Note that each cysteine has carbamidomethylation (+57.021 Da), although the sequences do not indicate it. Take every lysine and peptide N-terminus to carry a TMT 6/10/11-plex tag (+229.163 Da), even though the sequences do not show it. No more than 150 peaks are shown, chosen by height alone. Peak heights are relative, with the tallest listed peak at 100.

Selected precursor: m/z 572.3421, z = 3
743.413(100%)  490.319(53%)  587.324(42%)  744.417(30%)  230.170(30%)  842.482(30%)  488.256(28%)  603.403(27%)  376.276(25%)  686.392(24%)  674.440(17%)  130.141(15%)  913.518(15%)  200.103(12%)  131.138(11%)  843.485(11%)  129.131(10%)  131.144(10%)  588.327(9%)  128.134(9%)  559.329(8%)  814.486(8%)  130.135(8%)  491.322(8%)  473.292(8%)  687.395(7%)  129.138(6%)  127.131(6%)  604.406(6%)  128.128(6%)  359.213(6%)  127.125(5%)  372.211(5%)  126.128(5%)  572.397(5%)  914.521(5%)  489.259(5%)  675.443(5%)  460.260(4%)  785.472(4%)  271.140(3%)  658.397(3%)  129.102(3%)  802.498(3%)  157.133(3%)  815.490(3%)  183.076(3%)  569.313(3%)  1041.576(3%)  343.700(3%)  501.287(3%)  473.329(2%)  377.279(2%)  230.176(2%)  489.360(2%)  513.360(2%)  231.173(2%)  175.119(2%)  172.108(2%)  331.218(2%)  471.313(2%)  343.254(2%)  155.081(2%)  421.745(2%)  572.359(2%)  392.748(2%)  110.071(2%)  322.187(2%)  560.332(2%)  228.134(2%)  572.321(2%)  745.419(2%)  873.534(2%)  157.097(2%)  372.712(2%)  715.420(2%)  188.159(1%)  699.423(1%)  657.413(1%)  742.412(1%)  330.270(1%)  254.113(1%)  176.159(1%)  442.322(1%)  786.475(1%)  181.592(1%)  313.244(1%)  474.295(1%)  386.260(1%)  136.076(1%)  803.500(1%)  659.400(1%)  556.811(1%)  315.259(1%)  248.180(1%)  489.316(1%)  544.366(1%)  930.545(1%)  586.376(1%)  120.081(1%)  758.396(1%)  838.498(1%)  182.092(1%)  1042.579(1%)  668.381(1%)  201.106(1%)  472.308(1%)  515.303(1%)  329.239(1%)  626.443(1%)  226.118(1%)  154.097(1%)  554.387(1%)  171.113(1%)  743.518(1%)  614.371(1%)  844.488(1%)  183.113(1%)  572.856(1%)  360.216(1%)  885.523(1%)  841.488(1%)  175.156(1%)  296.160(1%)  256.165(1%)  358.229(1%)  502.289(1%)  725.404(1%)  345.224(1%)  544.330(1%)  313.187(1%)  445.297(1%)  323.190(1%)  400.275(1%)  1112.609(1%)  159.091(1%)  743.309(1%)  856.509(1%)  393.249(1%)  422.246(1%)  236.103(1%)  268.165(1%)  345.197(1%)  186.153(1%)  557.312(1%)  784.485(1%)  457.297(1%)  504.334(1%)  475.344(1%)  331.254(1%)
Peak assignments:
y1 +K	376.28
y2 +N	490.32
y3 +I	603.40
y4 +A	674.44
y5 +Q	802.50
y6 +A	873.53
b1 +E	359.21
b2 +E	488.26
b3 +V	587.32
b4 +V	686.39
b5 +G	743.41
b6 +V	842.48
b7 +A	913.52
b8 +Q	1041.58
b9 +A	1112.61
y2-H2O	472.31
y2-NH3	473.29
y3-NH3	586.38
y4-NH3	657.41
y5-NH3	785.47
y6-NH3	856.51
b3-H2O	569.31
b4-H2O	668.38
b5-H2O	725.40
a1	331.22
a2	460.26
a3	559.33
a4	658.40
a5	715.42
a6	814.49
a7	885.52
VG-CO internal	129.10
VG internal	157.10
VA internal	171.11
AQ-CO internal	172.11
AQ internal	200.10
IN internal	228.13
VVG internal	256.17
AQA internal	271.14
QAI internal	313.19
cleaved tag	230.17
reporter	126.13
reporter	127.13
reporter	127.13
reporter	128.13
reporter	128.13
reporter	129.13
reporter	129.14
reporter	130.14
reporter	130.14
reporter	131.14
reporter	131.14
AQ internal+i	201.11
cleaved tag+i	231.17
b1+i	360.22
y1+i	377.28
y2-NH3+i	474.30
b2+i	489.26
y2+i	491.32
a3+i	560.33
b3+i	588.33
y3+i	604.41
a4+i	659.40
y4+i	675.44
b4+i	687.40
b5+i	744.42
b5+2i	745.42
y5-NH3+i	786.48
y5+i	803.50
a6+i	815.49
b6+i	843.49
b6+2i	844.49
b7+i	914.52
b8+i	1042.58
Match: EEVVGVAQAINK
Confidence in the match: 99%
Close rivals: n/a
PTMs: only the fixed ones; Calculated mass: 1714.0031 Da; Precursor error: +0.8 ppm; Share of listed intensity explained: 87%; Cleavages seen: 11 of 11; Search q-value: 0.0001; Observed mass: 1714.004 Da

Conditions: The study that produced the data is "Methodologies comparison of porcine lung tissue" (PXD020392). The biological source of the sample is Sus scrofa domesticus. Recorded for this sample: material: lung tissue; tmt mix: control and hydrogen sulfide inhalation lung samples; fraction: fraction 4. Digestion protease: trypsin. Spectra were recorded on Orbitrap Fusion Lumos using HCD fragmentation.